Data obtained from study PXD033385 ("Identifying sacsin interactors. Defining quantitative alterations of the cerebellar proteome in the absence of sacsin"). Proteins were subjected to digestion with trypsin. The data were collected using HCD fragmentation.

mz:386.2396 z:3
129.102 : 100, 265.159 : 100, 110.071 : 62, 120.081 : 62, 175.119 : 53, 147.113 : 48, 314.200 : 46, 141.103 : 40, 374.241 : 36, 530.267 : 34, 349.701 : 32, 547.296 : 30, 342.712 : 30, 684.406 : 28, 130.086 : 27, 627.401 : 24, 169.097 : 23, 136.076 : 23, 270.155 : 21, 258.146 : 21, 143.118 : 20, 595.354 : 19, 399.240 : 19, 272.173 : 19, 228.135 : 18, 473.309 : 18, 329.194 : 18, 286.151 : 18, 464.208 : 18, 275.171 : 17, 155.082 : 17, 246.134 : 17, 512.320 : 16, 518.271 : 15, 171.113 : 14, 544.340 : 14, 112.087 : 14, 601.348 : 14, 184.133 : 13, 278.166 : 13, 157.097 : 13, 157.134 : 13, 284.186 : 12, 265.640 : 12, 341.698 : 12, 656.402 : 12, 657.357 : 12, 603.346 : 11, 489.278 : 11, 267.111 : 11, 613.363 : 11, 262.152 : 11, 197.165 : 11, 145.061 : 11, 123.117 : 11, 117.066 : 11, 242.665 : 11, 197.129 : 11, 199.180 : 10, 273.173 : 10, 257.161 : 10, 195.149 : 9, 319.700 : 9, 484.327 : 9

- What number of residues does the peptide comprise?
  10 residues.

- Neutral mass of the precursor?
  Take the m/z, subtract 1.00728, multiply what remains by 3, and you get 1155.697 Da.

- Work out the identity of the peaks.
  147.113,y1
275.171,y2
374.241,y3
473.309,y4
544.340,y5
399.240,b3
512.320,b4
613.363,b5
684.406,b6
129.102,y1-H2O
130.086,y1-NH3
257.161,y2-H2O
258.146,y2-NH3
595.354,b5-H2O
484.327,a4
112.087,immonium R-NH3

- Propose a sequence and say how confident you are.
  IRELTAVVQK
Confidence: 0.99
Next best: none close

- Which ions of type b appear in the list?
  b3, b4, b5 and b6.

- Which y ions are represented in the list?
  y1, y2, y3, y4 and y5.

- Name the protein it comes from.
  Small ribosomal subunit protein uS3 (RPS3, P23396, Homo sapiens), residues 66 to 75 (not unique: other genes encoding it, 1).